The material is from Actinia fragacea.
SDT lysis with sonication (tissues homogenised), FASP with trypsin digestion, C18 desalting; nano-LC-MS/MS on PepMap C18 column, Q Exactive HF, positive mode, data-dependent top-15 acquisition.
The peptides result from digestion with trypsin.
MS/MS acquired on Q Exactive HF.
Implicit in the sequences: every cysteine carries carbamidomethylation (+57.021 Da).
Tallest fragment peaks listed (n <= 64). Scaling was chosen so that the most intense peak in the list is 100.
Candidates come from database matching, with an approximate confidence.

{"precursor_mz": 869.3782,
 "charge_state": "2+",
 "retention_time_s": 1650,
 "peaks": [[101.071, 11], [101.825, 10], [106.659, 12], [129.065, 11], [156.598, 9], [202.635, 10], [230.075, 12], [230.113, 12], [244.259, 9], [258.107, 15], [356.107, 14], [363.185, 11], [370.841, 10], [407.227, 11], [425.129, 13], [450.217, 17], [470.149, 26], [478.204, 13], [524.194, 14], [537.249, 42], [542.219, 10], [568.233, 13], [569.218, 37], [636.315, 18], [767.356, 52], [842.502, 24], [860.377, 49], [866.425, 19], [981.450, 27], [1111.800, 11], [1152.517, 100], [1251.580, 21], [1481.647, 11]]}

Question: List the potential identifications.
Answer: QEDNVGNDVMVSSSEK
Estimated probability: 0.90

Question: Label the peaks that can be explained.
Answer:
ion	m/z
a1+	101.071
DN internal	230.075
a2+	230.113
b2+	258.107
b3-NH3+	356.107
y3+	363.185
y4+	450.217
b4-NH3+	470.149
y5+	537.249
b5-H2O+	568.233
b5-NH3+	569.218
y6+	636.315
y7+	767.356
p-H2O++	860.377
y8+	866.425
y9+	981.450
y11+	1152.517
y12+	1251.580

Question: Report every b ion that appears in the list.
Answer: b2.

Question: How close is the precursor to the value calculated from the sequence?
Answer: Calc. m/z 869.3834, error -6.0 ppm.

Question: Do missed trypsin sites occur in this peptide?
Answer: None.

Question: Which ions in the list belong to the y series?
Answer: y3, y4, y5, y6, y7, y8, y9, y11 and y12.